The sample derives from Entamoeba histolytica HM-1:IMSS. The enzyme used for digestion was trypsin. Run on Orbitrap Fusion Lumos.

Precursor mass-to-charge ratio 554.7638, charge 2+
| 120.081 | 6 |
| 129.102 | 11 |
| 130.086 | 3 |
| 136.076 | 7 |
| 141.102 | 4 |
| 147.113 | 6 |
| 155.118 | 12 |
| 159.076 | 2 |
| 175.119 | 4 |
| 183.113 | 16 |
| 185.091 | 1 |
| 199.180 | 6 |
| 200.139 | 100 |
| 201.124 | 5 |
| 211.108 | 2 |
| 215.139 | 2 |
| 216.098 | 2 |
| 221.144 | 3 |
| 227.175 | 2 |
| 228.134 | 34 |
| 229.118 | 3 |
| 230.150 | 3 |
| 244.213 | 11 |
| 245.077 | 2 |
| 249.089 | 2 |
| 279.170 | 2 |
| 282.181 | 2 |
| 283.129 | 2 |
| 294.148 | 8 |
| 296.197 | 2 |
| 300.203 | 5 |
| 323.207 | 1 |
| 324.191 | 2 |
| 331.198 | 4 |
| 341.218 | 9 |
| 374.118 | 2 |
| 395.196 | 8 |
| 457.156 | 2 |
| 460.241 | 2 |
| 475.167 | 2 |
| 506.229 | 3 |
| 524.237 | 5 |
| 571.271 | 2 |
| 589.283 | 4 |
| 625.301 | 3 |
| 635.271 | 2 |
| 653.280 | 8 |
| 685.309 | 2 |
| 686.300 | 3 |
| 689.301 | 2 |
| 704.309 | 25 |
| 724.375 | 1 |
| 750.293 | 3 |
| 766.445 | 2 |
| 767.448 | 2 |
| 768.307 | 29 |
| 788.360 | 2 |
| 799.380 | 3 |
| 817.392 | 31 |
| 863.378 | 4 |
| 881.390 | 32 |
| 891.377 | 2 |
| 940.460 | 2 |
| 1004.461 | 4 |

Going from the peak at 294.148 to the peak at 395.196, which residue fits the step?
They sit 101.048 apart, and that matches threonine (T) (residue mass 101.048).

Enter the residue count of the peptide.
Residues: 9.

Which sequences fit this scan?
NLIDEETM[+15.9949]K, probability 99%

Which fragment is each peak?
200.14: a(2), 228.13: b(2), 881.39: y(7), 817.39: y(7)-64, 768.31: y(6), 704.31: y(6)-64, 129.10: y(1)-18, 341.22: b(3), 653.28: y(5), 395.20: y(3), 294.15: y(2), 147.11: y(1), 199.18: LI-28 internal, 201.12: ID-28 internal, 524.24: y(4), 331.20: y(3)-64, 589.28: y(5)-64, 863.38: y(7)-18, 130.09: y(1)-17, 229.12: ID internal, 750.29: y(6)-18, 230.15: y(2)-64, 506.23: y(4)-18, 635.27: y(5)-18, 245.08: DE internal, 460.24: y(4)-64, 374.12: DEE internal, 227.18: LI internal, 475.17: DEET internal, 324.19: b(3)-17, 211.11: b(2)-17, 249.09: TM[+15.9949] internal, 323.21: b(3)-18

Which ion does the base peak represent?
The peak at m/z 200.139 is a(2): the first 2 residues (NL), charge 1+, minus CO.